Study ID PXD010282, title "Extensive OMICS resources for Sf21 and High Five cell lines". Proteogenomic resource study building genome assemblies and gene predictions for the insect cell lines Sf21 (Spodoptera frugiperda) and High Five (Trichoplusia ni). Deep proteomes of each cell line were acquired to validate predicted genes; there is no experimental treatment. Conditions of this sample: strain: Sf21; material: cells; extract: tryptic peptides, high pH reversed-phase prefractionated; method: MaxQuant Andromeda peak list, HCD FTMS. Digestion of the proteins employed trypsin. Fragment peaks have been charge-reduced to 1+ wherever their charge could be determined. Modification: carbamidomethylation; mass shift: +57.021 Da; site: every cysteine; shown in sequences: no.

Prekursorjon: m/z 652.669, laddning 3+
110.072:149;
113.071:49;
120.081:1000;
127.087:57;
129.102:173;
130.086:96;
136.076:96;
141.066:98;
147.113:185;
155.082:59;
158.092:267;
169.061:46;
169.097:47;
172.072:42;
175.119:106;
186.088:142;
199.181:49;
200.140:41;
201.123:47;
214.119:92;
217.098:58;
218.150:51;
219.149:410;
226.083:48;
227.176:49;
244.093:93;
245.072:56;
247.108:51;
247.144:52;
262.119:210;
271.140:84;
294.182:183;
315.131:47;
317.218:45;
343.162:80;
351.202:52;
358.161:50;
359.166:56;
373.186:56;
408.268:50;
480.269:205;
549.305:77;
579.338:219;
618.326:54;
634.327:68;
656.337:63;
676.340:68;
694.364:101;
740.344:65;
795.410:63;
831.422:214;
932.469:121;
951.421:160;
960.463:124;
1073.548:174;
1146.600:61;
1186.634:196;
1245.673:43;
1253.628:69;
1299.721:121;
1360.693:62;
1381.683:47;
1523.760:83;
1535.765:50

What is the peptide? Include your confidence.
NAENEVILLEHDVPHAR [firm, 99%]

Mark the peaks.
a2 158.092
y5 579.338
y7 831.422
y4 480.269
y10 1186.634
y9 1073.548
imm H 110.072
b2 186.088
y8 960.463
y11 1299.721
y1 175.119
y6 694.364
int. NEV 343.162
b3 315.131
b2-NH3 169.061

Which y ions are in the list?
y1, y4, y5, y6, y7, y8, y9, y10 and y11.